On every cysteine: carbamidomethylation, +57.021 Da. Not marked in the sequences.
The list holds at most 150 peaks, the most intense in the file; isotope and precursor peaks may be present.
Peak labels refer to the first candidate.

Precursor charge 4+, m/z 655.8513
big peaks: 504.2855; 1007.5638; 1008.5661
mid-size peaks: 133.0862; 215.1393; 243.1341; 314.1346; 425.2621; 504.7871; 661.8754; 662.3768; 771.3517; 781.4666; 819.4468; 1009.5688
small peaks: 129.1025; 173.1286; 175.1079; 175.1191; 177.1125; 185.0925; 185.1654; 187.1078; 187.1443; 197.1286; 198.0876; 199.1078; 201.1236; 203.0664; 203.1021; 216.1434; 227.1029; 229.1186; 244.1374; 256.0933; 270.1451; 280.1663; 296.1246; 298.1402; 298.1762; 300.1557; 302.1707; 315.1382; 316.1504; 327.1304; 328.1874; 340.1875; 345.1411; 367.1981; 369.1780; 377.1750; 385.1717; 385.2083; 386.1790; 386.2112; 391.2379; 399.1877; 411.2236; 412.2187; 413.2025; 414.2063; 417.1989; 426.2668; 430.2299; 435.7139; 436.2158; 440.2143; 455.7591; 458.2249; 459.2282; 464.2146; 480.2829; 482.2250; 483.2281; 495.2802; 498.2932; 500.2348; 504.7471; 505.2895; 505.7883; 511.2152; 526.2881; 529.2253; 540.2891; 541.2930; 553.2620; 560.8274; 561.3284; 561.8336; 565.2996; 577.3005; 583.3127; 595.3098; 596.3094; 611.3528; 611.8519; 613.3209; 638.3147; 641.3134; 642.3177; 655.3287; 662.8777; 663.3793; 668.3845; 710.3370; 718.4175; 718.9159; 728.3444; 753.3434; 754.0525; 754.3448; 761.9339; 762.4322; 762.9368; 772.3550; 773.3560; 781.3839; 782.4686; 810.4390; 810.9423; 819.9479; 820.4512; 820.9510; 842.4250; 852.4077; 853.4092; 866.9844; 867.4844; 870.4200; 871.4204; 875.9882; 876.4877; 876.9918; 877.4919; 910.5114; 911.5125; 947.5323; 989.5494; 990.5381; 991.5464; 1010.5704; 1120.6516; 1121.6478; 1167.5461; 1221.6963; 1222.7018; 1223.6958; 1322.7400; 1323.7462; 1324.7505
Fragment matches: 173.1286 int(SL-28) | 175.1079 int(TT-28) | 175.1191 y1 | 185.0925 int(TT-18) | 199.1078 int(PT) | 201.1236 int(SL) | 203.0664 int(DS) | 203.1021 int(TT) | 215.1393 a2 | 216.1434 a2+i | 227.1029 int(PE) | 229.1186 int(LD) | 243.1341 b2 | 244.1374 b2+i | 270.1451 int(APT) | 296.1246 int(PTD-18) | 298.1402 int(TDV-18) | 300.1557 b3 | 302.1707 int(SLT) | 314.1346 int(PTD) | 315.1382 int(PTD)+i | 316.1504 int(TDV) | 328.1874 int(DVL) | 340.1875 int(IPE) | 345.1411 int(EGSA) | 369.1780 b4-18 | 385.1717 int(APTD) | 391.2379 y6^2 | 413.2025 int(PTDV) | 414.2063 int(PTDV)+i | 417.1989 int(DSLT) | 425.2621 y3 | 426.2668 y3+i | 430.2299 a5 | 440.2143 b5-18 | 455.7591 y7^2 | 458.2249 b5 | 459.2282 b5+i | 495.2802 y8-18^2 | 504.2855 y8^2 | 504.7871 y8^2+i | 505.2895 y8^2+2i | 505.7883 y8^2+3i | 526.2881 int(PTDVL) | 540.2891 y4 | 541.2930 y4+i | 560.8274 y9^2 | 561.3284 y9^2+i | 561.8336 y9^2+2i | 583.3127 int(PELKD) | 611.3528 y10^2 | 611.8519 y10^2+i | 638.3147 b7-18 | 641.3134 int(PTDVLD) | 642.3177 int(PTDVLD)+i | 661.8754 y11^2 | 662.3768 y11^2+i | 662.8777 y11^2+2i | 663.3793 y11^2+3i | 668.3845 y5 | 718.4175 y12^2 | 718.9159 y12^2+i | 753.3434 b8-18 | 754.3448 b8-18+i | 761.9339 y13^2 | 762.4322 y13^2+i | 762.9368 y13^2+2i | 771.3517 b8 | 772.3550 b8+i | 773.3560 b8+2i | 781.4666 y6 | 782.4686 y6+i | 810.4390 y14-18^2 | 810.9423 y14-18^2+i | 819.4468 y14^2 | 819.9479 y14^2+i | 820.4512 y14^2+2i | 820.9510 y14^2+3i | 842.4250 a9 | 852.4077 b9-18 | 853.4092 b9-18+i | 866.9844 y15-18^2 | 867.4844 y15-18^2+i | 870.4200 b9 | 871.4204 b9+i | 875.9882 y15^2 | 876.4877 y15^2+i | 876.9918 y15^2+2i | 877.4919 y15^2+3i | 910.5114 y7 | 911.5125 y7+i | 989.5494 y8-18 | 990.5381 y8-17 | 991.5464 y8-17+i | 1007.5638 y8 | 1008.5661 y8+i | 1009.5688 y8+2i | 1010.5704 y8+3i | 1120.6516 y9 | 1121.6478 y9+i | 1167.5461 b12-18 | 1221.6963 y10 | 1222.7018 y10+i | 1223.6958 y10+2i | 1322.7400 y11 | 1323.7462 y11+i | 1324.7505 y11+2i
Call: LEGSAPTDVLDSLTTIPELKDHLR [0.99]
Modified residues: none
Error: +0.2 ppm
Explained intensity: 85%
Bond coverage: 18 of 23
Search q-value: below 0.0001
Protein: Fermitin family homolog 3 (FERMT3, Q86UX7)
Species: Homo sapiens
Measured neutral mass: 2619.376 Da

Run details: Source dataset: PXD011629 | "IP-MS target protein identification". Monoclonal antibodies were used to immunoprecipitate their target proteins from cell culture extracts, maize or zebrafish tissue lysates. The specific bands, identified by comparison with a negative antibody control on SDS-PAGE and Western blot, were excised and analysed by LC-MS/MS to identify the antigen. Experimental condition: material: SDS-PAGE gel band of immunoprecipitate; treatment: immunoprecipitation with monoclonal antibody; extract: antibody pull-down, in-gel digest. Enzymatic digestion was performed using trypsin. The data were collected using HCD fragmentation.